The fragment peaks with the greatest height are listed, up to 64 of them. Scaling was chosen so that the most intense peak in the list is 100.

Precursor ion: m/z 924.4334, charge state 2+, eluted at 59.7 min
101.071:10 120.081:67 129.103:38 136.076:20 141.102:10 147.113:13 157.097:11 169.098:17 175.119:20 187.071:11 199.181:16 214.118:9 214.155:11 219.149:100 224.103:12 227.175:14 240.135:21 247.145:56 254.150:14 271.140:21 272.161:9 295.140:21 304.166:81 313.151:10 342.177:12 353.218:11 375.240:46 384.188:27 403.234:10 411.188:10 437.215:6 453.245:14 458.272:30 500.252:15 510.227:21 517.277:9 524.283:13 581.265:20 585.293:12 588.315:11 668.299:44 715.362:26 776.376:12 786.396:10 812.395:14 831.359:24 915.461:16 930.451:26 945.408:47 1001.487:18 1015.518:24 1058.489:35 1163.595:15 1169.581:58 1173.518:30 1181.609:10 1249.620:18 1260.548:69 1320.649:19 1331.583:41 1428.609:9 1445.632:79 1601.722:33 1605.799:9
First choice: FVGVNASDINYSAGRYD [0.99]
Monoisotopic mass: 1846.8486 Da
Explained intensity: 62%
Cleavages seen: 13 of 16
Source protein: Prostaglandin reductase 3 (PTGR3, Q8N4Q0)
Organism: Homo sapiens
What each peak is:
imm F 120.081
int(VG-CO) 129.103
imm Y 136.076
int(VG) 157.097
int(VN) 214.118
a2+ 219.149
b2+ 247.145
int(GVN) 271.140
b3+ 304.166
int(GVNA) 342.177
a4+ 375.240
b4+ 403.234
b5-NH3+ 500.252
y4+ 510.227
b5+ 517.277
y5+ 581.265
b6+ 588.315
y6+ 668.299
b15++ 776.376
y7+ 831.359
y8+ 945.408
y9+ 1058.489
y10+ 1173.518
y11+ 1260.548
y12+ 1331.583
y13-NH3+ 1428.609
y13+ 1445.632
y15+ 1601.722

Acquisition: The sample under study is from Homo sapiens. Recorded for this sample: material: kidney tissue; method: LC-MS/MS, Q Exactive HF. Frag. method: HCD.